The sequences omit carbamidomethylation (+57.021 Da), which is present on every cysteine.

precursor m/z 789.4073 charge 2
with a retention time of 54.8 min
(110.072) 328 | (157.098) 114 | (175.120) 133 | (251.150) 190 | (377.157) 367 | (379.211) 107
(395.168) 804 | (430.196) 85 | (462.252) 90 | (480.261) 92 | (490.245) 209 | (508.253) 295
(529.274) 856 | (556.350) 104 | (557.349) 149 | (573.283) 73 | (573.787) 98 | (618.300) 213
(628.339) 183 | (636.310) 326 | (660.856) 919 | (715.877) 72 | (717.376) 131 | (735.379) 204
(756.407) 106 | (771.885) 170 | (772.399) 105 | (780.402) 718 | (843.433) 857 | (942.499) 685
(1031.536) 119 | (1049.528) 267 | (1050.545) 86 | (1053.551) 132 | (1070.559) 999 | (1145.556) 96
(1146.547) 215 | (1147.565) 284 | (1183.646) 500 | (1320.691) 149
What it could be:
* EQHLQVSQVPAGER: 99%
Precursor error: +2.7 ppm
Explained intensity: 85%
Bond coverage: 9 of 13
Protein match: Xin actin-binding repeat-containing protein 1 (XIRP1, Q702N8)
Residues: 643-656
Protein's organism: Homo sapiens
Precursor neutral mass: 1576.800 Da
Stretches of unproven order: E1-Q2, P10-E13
Annotated peaks: 110.072 is imm(H) | 175.120 is y1 | 251.150 is int HL | 377.157 is b3-H2O | 379.211 is int QHL | 395.168 is b3 | 480.261 is a4 | 490.245 is b4-H2O | 508.253 is b4 | 529.274 is y5 | 618.300 is b5-H2O | 628.339 is y6 | 636.310 is b5 | 660.856 is y12 2+ | 715.877 is y13-H2O 2+ | 717.376 is b6-H2O | 735.379 is b6 | 756.407 is y7 | 780.402 is precursor-H2O 2+ | 843.433 is y8 | 942.499 is y9 | 1031.536 is b9-H2O | 1049.528 is b9 | 1070.559 is y10 | 1183.646 is y11 | 1320.691 is y12

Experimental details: The sample is from Homo sapiens. Sample details: run type: pooled QC; method: Q Exactive HF-X, label-free data-dependent acquisition, unfractionated. Proteolysis was carried out with trypsin. Fragmented using HCD.